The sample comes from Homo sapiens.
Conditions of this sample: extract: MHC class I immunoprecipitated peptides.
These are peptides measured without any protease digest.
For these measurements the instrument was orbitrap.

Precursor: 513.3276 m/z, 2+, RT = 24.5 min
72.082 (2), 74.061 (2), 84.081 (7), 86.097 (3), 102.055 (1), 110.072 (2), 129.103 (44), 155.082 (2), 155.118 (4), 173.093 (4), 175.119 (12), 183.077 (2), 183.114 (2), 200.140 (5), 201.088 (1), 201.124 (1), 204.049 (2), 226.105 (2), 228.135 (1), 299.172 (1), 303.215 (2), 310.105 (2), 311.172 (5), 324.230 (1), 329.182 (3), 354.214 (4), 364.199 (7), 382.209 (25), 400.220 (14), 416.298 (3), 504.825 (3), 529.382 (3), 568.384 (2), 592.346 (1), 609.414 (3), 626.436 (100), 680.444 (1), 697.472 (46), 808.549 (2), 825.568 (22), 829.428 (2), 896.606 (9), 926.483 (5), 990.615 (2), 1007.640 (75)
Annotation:
imm K-17: 84.081
imm L/I: 86.097
a1: 102.055
a2: 173.093
y1: 175.119
b2-18: 183.077
int AK: 200.140
b2: 201.088
y2: 303.215
b3-18: 311.172
int PIL: 324.230
b3: 329.182
b4-18: 382.209
b4: 400.220
y3: 416.298
y4: 529.382
b6-18: 592.346
y5-17: 609.414
y5: 626.436
y6-17: 680.444
y6: 697.472
y7-17: 808.549
y7: 825.568
y8: 896.606
Peptide: EAKAPILKR (99%)
Formula: C46H84N14O12; Calculated monoisotopic mass: 1024.6393 Da; Precursor mass error: +1.3 ppm; Backbone bonds with an ion: 8 of 8; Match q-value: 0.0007; Organism: Homo sapiens; Measured neutral mass: 1024.641 Da; Residues the ladder does not order: none